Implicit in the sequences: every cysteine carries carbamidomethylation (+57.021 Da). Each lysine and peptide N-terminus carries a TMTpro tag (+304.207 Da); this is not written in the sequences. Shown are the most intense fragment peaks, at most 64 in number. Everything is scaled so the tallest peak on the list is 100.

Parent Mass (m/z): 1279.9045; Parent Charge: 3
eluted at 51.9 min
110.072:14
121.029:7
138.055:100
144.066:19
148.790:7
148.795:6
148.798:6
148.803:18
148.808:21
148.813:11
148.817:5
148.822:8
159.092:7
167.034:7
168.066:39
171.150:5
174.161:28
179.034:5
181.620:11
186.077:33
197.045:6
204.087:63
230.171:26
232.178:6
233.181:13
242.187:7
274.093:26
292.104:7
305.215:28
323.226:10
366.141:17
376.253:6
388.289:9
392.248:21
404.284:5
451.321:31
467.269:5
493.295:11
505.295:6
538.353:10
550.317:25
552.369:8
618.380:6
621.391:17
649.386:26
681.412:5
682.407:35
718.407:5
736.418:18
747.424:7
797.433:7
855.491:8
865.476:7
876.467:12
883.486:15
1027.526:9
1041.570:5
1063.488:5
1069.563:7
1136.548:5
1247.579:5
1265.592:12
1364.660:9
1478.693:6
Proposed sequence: STGVSFWTQDS[+79.9663]DENEQERQSDTEDGSSK
ID confidence: speculative
Alternatives: STGVSFWT[+79.9663]QDSDENEQERQSDTEDGSSK - speculative; STGVSFWTQDSDENEQERQS[+79.9663]DTEDGSSK - speculative
Same sequence; the site is what is uncertain.
Source protein: Protein phosphatase 1 regulatory subunit 12A (Ppp1r12a, Q9DBR7); Residues: 851-878; Neutral mass: 3836.692 Da
What each peak is (first sequence):
ion	m/z
y4	682.41
y1	451.32
intact tag	305.22
b4	649.39
b3	550.32
b1	392.25
b5	736.42
a4	621.39
b6	883.49
b2	493.30
y2	538.35
y7	1027.53
a6	855.49
b6-18	865.48
b7	1069.56
W immonium	159.09
y5	797.43
b5-18	718.41
a7	1041.57
y16-17^2	1063.49

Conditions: Sample organism: Mus musculus. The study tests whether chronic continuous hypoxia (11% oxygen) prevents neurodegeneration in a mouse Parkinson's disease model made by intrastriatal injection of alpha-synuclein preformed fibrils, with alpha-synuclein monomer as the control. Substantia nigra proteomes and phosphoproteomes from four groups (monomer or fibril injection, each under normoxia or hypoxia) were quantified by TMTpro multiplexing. Sample conditions: strain: C57BL/6J; material: substantia nigra; extract: phosphopeptide enrichment (Fe-NTA); method: TMTpro multiplex, Orbitrap LC-MS/MS; mixed conditions: alpha-synuclein monomer or preformed fibril injection, normoxia (21% oxygen) or hypoxia (11% oxygen). Proteins were proteolysed with trypsin. The experiment used HCD for fragmentation.